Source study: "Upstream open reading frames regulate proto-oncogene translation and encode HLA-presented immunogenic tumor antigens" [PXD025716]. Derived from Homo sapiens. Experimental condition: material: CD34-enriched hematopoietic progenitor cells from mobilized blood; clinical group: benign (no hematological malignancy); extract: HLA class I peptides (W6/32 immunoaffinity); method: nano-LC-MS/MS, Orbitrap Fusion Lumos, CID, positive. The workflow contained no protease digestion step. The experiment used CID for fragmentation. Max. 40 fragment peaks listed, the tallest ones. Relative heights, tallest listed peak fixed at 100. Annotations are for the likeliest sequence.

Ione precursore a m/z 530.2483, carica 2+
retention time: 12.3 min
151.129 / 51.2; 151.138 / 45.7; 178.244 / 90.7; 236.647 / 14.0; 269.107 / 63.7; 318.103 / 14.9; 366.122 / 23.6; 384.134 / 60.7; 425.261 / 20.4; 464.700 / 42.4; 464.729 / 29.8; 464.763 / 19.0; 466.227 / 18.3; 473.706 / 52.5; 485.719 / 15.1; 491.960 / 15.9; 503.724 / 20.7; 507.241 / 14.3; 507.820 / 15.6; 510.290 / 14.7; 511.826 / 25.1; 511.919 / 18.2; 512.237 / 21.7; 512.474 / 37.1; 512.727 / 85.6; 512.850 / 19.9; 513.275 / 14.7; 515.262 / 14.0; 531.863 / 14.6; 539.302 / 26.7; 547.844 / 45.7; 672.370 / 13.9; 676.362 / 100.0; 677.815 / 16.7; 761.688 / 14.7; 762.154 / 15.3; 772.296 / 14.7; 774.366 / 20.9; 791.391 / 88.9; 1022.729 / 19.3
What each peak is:
676.362  y5
791.391  y6
269.107  b2
384.134  b3
464.700  b7²⁺
464.729  y7²⁺
539.302  y4
366.122  b3-H2O
774.366  y6-NH3
425.261  y3
772.296  b6
First choice: MHDHNHRL (prob. 0.99)
Calculated mass: 1058.4828 Da
Mass error: -0.7 ppm
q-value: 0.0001
Protein match: Zinc transporter ZIP10 (SLC39A10, Q9ULF5)
Position in protein: 171-178
Measured neutral mass: 1058.482 Da